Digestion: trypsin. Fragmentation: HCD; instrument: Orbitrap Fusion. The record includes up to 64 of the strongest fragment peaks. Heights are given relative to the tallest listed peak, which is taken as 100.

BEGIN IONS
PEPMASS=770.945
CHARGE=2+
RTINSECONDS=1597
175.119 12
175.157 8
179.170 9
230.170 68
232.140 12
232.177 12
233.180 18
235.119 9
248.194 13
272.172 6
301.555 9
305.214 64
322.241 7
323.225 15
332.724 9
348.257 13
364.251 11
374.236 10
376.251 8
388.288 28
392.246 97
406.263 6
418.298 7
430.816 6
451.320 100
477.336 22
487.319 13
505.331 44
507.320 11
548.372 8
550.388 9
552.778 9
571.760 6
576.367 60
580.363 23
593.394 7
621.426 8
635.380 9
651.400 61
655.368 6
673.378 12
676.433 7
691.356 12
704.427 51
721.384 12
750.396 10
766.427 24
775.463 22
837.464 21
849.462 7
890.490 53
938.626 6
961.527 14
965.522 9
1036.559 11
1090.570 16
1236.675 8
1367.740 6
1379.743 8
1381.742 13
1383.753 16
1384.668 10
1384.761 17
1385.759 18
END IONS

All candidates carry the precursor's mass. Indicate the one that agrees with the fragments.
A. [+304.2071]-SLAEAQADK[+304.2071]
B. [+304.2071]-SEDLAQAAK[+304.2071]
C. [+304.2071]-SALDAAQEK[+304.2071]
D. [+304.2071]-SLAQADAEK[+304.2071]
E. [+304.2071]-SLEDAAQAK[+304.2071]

D ([+304.2071]-SLAQADAEK[+304.2071]).

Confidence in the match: almost certain
Explained peaks: 305.214 = tag ion, 364.251 = a1+, 392.246 = b1+, 451.320 = y1+, 477.336 = a2+, 487.319 = b2-H2O+, 505.331 = b2+, 548.372 = a3+, 576.367 = b3+, 580.363 = y2+, 651.400 = y3+, 676.433 = a4+, 704.427 = b4+, 766.427 = y4+, 775.463 = b5+, 837.464 = y5+, 890.490 = b6+, 961.527 = b7+, 965.522 = y6+, 1036.559 = y7+, 1090.570 = b8+